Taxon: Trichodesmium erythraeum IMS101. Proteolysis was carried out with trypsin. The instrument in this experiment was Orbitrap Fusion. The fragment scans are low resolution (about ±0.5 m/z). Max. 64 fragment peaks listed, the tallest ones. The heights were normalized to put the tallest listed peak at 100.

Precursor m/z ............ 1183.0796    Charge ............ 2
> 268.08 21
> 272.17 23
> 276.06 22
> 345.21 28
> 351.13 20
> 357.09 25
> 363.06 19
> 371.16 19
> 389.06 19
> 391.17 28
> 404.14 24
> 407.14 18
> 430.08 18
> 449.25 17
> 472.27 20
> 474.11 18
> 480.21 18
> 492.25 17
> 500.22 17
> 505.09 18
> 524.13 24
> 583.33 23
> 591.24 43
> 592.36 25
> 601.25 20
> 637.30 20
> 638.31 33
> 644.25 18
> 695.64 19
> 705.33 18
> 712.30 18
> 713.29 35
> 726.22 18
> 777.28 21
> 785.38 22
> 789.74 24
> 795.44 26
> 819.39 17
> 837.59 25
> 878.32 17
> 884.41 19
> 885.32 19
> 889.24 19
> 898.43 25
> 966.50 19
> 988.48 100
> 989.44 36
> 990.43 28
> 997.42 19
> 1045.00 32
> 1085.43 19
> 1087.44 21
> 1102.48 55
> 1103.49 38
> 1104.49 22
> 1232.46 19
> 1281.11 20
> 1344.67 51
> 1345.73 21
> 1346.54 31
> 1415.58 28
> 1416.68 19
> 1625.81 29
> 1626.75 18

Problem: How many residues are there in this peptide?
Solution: It has 22 residues.

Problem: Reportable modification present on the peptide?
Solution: Yes. Modification list: oxidation on M3.

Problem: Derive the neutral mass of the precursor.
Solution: 2364.145 Da, the result of (m/z minus 1.00728) times 2.

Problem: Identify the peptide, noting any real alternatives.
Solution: YGM[Oxidation]SDLGPLALENPNGEVFLGR (0.99)

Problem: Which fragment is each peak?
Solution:
ion	m/z
y3	345.21
y4	492.25
y5	591.24
a7	712.30
y7	777.28
b8-H2O	819.39
y17(2+)	898.43
y9	988.48
y9 13C	989.44
y10-NH3	1085.43
y10	1102.48
y10 13C	1103.49
y12	1344.67
y12 13C	1345.73
y13	1415.58
y13 13C	1416.68
y15	1625.81
y15 13C	1626.75

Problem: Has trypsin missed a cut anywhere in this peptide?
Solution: Zero missed sites.